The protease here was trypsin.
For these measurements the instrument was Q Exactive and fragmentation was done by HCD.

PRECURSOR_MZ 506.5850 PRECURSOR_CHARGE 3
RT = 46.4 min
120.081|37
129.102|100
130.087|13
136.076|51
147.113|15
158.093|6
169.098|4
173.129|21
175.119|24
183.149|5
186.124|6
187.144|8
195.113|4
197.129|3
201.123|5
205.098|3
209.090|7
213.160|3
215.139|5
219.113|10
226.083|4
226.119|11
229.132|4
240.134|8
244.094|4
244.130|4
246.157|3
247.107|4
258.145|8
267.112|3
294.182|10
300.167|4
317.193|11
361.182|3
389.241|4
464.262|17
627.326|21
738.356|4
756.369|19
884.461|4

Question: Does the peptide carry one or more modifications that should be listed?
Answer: No, none to report.

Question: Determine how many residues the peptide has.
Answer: Residues: 12.

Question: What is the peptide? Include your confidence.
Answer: DKQDFKEYFAAR
ID confidence: 95%

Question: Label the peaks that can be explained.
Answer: 136.076 is immonium Y | 120.081 is immonium F | 175.119 is y_1 | 627.326 is y_5 | 756.369 is y_6 | 464.262 is y_4 | 226.119 is b_2-H2O | 317.193 is y_3 | 219.113 is internal FA | 258.145 is internal KE | 240.134 is internal KE-H2O | 158.093 is y_1-NH3 | 244.130 is b_2 | 244.094 is internal QD | 300.167 is y_3-NH3 | 738.356 is y_6-H2O | 884.461 is y_7 | 229.132 is y_2-NH3 | 246.157 is y_2

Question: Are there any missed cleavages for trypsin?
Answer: Count: 2. Location: after K2 and K6.